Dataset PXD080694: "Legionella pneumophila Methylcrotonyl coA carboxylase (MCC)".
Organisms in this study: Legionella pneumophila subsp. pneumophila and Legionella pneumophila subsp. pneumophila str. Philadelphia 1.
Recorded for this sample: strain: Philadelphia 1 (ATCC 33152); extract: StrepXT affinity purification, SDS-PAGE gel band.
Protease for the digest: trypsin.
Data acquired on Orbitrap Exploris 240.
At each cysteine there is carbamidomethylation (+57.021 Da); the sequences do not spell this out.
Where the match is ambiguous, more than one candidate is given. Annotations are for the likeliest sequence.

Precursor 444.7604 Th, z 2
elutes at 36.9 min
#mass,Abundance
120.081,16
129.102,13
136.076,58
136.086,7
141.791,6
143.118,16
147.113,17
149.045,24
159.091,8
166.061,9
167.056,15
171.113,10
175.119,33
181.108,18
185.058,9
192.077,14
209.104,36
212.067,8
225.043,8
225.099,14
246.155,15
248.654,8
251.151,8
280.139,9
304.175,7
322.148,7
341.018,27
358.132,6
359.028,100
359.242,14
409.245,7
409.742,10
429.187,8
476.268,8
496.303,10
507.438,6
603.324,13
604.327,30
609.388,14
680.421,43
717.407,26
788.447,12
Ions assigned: 175.119 y1 +R; 246.155 y2 +A; 359.242 y3 +L; 496.303 y4 +H; 248.654 y4++; 609.388 y5 +L; 680.421 y6 +A; 409.245 y7++ +H; 209.104 b2 +AH; 280.139 b3 +A; 181.108 a2
Proposed peptides:
#1 AHALHLAR - 99%
Formula: C39H65N15O9
Monoisotopic mass: 887.5090 Da
Matched intensity: 28%
Protein's organism: Legionella pneumophila
Measured neutral mass: 887.506 Da
Cleavage: one end was not made by the enzyme